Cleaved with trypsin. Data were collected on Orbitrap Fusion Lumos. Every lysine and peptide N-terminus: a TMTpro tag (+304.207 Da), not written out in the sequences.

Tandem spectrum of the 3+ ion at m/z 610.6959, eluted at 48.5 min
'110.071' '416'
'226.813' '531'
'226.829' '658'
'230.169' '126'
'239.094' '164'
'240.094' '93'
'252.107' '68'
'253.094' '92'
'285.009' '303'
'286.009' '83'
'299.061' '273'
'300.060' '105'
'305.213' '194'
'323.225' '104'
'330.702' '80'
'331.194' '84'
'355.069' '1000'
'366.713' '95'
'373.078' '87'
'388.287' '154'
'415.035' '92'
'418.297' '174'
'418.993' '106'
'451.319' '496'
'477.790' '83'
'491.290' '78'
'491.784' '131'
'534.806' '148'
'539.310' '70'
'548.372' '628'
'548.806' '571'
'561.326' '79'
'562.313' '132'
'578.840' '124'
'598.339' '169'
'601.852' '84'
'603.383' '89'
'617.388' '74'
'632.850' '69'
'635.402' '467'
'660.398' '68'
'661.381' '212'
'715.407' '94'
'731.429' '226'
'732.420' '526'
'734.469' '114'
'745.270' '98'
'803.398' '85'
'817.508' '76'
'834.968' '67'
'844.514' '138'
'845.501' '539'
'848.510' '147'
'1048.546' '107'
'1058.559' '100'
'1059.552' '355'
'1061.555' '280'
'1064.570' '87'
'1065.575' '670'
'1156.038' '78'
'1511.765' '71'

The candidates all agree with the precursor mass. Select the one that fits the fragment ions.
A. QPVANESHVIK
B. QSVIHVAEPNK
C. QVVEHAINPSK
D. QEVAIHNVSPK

D, QEVAIHNVSPK. Totals of matched b and y ions: 1 for A, 1 for B, 3 for C and 12 for D.

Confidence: near certain, 99%
Matched peaks: [(451.319, "y_1 +K"), (548.372, "y_2 +P"), (635.402, "y_3 +S"), (734.469, "y_4 +V"), (848.510, "y_5 +N"), (562.313, "b_2 +QE"), (661.381, "b_3 +V"), (732.420, "b_4 +A"), (845.501, "b_5 +I"), (491.784, "b_6++ +H"), (548.806, "b_7++ +N"), (598.339, "b_8++ +V"), (617.388, "y_3-H2O"), (632.850, "b_9-H2O++"), (817.508, "a_5"), (110.071, "H immonium"), (305.213, "cleaved tag")]